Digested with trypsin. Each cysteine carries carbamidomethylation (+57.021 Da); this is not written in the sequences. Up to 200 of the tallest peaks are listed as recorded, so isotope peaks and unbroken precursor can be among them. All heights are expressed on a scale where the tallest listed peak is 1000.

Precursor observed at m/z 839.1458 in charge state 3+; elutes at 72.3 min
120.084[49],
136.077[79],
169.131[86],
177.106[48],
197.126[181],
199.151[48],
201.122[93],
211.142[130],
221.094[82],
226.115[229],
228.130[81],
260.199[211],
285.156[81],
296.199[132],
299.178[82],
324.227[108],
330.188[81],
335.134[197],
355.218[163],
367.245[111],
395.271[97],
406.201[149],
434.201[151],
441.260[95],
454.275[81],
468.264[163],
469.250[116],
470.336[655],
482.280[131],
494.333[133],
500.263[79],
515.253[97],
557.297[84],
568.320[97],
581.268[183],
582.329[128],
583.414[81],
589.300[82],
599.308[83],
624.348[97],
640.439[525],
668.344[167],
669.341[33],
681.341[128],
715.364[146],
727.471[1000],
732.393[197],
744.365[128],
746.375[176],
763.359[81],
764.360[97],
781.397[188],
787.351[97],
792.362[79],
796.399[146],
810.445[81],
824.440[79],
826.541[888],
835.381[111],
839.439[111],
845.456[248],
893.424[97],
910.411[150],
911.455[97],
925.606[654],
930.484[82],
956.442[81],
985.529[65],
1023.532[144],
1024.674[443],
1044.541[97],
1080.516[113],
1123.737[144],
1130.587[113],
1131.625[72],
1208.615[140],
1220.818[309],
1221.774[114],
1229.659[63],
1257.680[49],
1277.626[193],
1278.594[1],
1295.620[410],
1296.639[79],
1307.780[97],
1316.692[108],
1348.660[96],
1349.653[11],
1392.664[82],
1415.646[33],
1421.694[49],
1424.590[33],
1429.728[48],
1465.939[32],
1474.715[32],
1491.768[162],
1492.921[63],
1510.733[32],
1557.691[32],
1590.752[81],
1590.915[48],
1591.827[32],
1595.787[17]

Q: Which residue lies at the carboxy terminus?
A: Residue: lysine (K).

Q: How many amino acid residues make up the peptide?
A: Number of residues: 24.

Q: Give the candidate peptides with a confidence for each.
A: YGNVFSLELGQSPVVVVSGLPLIK
Posterior probability: 0.99
Could also be: none found

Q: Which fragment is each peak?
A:
y7+: 727.471
y8+: 826.541
y4+: 470.336
y9+: 925.606
y6+: 640.439
y10+: 1024.674
b12+: 1295.620
y12+: 1220.818
y2+: 260.199
b3+: 335.134
b12-H2O+: 1277.626
b7+: 781.397
b5+: 581.268
internal-PV: 197.126
b14+: 1491.768
b4+: 434.201
y11+: 1123.737
b9+: 1023.532
b11+: 1208.615
internal-PVVVV: 494.333
internal-PVV: 296.199
internal-LP: 211.142
b10+: 1080.516
internal-LPL: 324.227
b7-NH3+: 764.360
internal-SL: 201.122
b2+: 221.094
b13+: 1392.664
y5+: 583.414
imm(Y): 136.077
y15+: 1492.921
b14-NH3+: 1474.715
b12-NH3+: 1278.594